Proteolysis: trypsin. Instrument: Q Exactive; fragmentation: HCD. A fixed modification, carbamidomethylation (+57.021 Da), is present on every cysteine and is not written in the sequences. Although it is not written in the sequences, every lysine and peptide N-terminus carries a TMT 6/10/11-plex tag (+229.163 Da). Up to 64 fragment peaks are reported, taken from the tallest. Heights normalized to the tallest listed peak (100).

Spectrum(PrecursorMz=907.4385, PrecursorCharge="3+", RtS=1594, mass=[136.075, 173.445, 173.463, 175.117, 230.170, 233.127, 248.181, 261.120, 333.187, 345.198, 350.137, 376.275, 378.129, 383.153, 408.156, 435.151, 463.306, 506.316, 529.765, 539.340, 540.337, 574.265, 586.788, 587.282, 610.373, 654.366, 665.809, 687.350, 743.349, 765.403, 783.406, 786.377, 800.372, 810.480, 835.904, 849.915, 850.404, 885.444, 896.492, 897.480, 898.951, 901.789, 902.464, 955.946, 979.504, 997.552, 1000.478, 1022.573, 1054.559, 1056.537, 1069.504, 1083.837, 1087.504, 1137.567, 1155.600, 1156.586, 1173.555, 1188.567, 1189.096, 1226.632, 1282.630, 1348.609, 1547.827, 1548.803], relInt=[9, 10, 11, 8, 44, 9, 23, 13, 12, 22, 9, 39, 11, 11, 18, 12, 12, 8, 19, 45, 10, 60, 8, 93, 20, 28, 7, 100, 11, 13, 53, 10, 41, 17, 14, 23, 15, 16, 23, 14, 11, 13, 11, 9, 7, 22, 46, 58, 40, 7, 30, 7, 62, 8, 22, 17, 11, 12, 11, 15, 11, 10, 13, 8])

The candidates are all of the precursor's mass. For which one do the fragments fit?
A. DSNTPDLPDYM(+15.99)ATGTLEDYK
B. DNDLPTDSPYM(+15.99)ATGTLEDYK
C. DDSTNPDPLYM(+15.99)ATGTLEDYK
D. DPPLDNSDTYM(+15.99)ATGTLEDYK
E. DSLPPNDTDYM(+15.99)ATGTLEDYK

B. The counts of b and y ions that match are 12 for A, 16 for B, 12 for C, 12 for D and 12 for E.

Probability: 99%
Assignments: y1 = 376.275, y2 = 539.340, y3 = 654.366, y4 = 783.406, y5 = 896.492, y6 = 997.552, y7 = 1054.559, y8 = 1155.600, y9 = 1226.632, y19^2+ = 1188.567, b1 = 345.198, b3 = 574.265, b4 = 687.350, b6 = 885.444, b7 = 1000.478, b8 = 1087.504, y4-18 = 765.403, b8-18 = 1069.504, internal-PYM(+15.99) = 408.156, imm Y = 136.075, tag ion = 230.170